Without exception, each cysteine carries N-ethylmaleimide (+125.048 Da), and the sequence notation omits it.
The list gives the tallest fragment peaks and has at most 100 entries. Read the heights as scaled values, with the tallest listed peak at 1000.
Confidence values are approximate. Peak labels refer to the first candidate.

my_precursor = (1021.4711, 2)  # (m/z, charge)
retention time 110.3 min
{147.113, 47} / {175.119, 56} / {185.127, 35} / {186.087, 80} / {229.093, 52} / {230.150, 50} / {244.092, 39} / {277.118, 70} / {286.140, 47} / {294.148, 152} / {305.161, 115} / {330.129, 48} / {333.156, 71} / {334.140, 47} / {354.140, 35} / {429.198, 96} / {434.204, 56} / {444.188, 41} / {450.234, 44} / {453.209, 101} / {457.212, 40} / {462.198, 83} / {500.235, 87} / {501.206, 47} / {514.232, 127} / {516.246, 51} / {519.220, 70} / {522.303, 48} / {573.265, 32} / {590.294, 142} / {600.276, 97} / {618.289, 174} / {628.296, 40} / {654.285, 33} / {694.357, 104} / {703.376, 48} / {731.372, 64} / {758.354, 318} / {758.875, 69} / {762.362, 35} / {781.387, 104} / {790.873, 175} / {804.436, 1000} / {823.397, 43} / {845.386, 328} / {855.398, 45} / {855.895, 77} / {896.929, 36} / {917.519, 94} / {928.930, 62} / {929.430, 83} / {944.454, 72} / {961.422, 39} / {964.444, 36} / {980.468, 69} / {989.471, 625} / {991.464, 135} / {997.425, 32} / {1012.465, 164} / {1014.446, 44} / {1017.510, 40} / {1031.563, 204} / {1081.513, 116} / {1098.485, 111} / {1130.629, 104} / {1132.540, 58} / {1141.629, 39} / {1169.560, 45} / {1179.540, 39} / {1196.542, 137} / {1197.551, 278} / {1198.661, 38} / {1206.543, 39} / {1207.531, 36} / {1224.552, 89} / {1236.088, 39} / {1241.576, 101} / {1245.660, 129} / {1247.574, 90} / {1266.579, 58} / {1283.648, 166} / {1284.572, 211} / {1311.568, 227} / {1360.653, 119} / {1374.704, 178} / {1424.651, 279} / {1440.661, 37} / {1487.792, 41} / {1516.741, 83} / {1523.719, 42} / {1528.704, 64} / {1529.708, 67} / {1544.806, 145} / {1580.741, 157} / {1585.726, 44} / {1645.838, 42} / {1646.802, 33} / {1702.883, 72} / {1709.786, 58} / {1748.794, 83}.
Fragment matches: y1 (147.113), y2 (294.148), y3 (457.212), y4 (514.232), y6 (758.354), y7 (845.386), y8 (944.454), y9 (1081.513), y10 (1196.542), y11 (1311.568), y12 (1424.651), y13 (1523.719), y13 2+ (762.362), y14 (1580.741), y14 2+ (790.873), y15 (1709.786), y15 2+ (855.398), y16 2+ (928.930), y17 2+ (964.444), b3 (186.087), b4 (333.156), b5 (462.198), b6 (519.220), b7 (618.289), b8 (731.372), b10 (961.422), b11 (1098.485), b12 (1197.551), b15 (1528.704), b16 (1585.726), b17 (1748.794), y2-CH4SO (230.150), y2-NH3 (277.118), y4-CH4SO (450.234), y6-CH4SO (694.357), y7-CH4SO (781.387), y9-CH4SO (1017.510), y10-CH4SO (1132.540), y11-CH4SO (1247.574), y12-CH4SO (1360.653), y14-CH4SO (1516.741), y14-CH4SO 2+ (758.875), y15-CH4SO 2+ (823.397), y16-CH4SO 2+ (896.929), b5-H2O (444.188), b6-H2O (501.206), b7-H2O (600.276), b12-H2O (1179.540), b13-H2O (1266.579), a4 (305.161), a5 (434.204), a7 (590.294), a8 (703.376), a12 (1169.560), parent-CH4SO 2+ (989.471), parent-H2O 2+ (1012.465), internal EGV (286.140), internal FEG (334.140), y15 2+ iso1 (855.895), y16 2+ iso1 (929.430), b15 iso1 (1529.708)
Candidates:
* GGAFEGVIDDHVSPFGYM[Oxidation]K - almost certain
Formula: C92H132N22O29S; Intensity explained: 62%; From protein: AT21416p (Past1, Q8T8W3); Organism: Drosophila melanogaster; Order taken from the database: P14-F15

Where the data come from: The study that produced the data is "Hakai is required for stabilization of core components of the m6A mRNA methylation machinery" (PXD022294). This one is from Drosophila melanogaster. Recorded for this sample: strain: S2R+; material: cells; silac mix: Hakai knockdown (heavy) vs lacZ control knockdown (light), forward. Digested with trypsin. Spectra were recorded on Q Exactive Plus using HCD fragmentation.